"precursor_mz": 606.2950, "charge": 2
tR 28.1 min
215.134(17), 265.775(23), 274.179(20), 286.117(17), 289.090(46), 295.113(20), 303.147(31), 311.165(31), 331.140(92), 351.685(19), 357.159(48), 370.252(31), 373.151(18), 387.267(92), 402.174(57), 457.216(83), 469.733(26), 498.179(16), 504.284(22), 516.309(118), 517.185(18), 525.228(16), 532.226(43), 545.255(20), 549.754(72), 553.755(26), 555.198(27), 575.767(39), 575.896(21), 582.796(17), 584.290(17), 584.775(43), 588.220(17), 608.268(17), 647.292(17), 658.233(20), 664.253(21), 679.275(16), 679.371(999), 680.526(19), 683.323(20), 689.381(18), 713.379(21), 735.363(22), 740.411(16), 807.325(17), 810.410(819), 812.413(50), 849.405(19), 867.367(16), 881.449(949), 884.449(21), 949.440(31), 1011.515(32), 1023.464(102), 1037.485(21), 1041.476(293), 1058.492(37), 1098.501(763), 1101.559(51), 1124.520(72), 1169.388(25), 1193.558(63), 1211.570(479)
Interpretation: IGC(+57.02)AMYELVR
Match probability: 99%
Molecular formula: C52H86N14O15S2; Protein match: V-type proton ATPase catalytic subunit A (PDIGIT_LOCUS2931, A0A9W4XRC1); Specificity: one end was not made by the enzyme
Peak labels: 303.147: a3, 331.140: b3, 387.267: y3, 402.174: b4, 516.309: y4, 549.754: y9^2, 679.371: y5, 810.410: y6, 881.449: y7, 1023.464: y8-H2O, 1041.476: y8, 1098.501: y9

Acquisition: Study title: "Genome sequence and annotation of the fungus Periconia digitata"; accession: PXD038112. This sample is of Periconia digitata origin. The sample: strain: Y3 (CNCM I-4278); material: mycelium. Protease used: trypsin. MS/MS acquired on timsTOF Pro.